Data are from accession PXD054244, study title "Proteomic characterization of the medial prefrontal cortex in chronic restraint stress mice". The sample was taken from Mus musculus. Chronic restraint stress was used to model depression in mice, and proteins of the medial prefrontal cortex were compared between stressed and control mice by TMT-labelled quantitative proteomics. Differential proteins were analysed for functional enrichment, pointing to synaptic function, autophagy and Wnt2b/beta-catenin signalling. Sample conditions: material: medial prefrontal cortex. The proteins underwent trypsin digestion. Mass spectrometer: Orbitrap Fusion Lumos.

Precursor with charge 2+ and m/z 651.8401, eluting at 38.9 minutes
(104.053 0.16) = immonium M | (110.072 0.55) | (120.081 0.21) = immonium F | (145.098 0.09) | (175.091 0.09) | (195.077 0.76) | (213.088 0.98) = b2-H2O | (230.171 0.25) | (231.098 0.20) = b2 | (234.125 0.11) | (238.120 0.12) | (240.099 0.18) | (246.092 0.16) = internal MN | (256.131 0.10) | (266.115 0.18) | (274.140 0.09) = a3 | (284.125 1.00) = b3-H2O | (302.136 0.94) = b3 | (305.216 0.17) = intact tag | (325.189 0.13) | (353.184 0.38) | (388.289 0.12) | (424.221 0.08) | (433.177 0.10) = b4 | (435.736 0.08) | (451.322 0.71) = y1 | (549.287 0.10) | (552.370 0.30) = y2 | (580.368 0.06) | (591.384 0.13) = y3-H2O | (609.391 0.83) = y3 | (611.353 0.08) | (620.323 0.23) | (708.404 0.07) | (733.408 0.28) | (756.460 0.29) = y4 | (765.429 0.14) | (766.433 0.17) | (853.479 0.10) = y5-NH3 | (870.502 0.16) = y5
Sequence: [Acetyl]-STAMNFGTK[TMTpro]
Confidence: confident
Other contenders: none in contention
Modifications: acetylation on the N-terminus and a TMTpro tag on K9 | Molecular formula: C50[13C]7H92N12[15N]2O18S | Mass error: +3.5 ppm | Share of listed intensity explained: 60% | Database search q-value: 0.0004 | Source protein: Cytochrome c oxidase assembly protein COX19 (Cox19, Q8K0C8) | Observed mass: 1301.666 Da